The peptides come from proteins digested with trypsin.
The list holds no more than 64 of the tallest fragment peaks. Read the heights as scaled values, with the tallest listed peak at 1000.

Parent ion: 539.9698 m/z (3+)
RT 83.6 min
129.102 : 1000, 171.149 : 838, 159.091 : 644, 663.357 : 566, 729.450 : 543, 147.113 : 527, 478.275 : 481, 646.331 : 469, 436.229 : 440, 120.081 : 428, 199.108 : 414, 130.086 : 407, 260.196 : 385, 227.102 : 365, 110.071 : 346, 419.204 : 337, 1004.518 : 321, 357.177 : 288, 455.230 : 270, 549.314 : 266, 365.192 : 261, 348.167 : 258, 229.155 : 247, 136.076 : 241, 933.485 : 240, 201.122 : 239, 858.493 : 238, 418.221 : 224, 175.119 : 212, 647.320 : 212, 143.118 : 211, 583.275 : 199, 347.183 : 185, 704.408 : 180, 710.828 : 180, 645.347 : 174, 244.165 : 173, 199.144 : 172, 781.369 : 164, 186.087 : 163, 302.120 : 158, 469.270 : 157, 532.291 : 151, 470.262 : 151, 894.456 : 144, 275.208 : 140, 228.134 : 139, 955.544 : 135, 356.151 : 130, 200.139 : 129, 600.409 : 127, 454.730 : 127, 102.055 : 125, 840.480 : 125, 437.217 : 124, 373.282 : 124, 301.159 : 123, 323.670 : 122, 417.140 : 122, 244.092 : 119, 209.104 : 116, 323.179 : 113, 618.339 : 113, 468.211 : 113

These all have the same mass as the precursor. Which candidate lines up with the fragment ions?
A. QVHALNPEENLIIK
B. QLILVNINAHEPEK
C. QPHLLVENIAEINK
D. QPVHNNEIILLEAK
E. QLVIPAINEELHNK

Option A. In terms of matched b and y ions, the counts are 13 for A, 1 for B, 1 for C, 1 for D and 1 for E.

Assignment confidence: almost certain, 99%
What each peak is:
147.113  y1
260.196  y2
373.282  y3
600.409  y5
729.450  y6
858.493  y7
955.544  y8
478.275  y8²⁺
228.134  b2
365.192  b3
436.229  b4
549.314  b5
663.357  b6
129.102  y1-H2O
130.086  y1-NH3
840.480  y7-H2O
469.270  y8-H2O²⁺
347.183  b3-H2O
348.167  b3-NH3
418.221  b4-H2O
419.204  b4-NH3
532.291  b5-NH3
645.347  b6-H2O
646.331  b6-NH3
323.179  b6-H2O²⁺
323.670  b6-NH3²⁺
200.139  a2
199.108  internal PE-CO
209.104  internal HA
227.102  internal PE
244.092  internal EN
357.177  internal ENL
470.262  internal ENLI
583.275  internal PEENL
102.055  Imm-E
110.071  Imm-H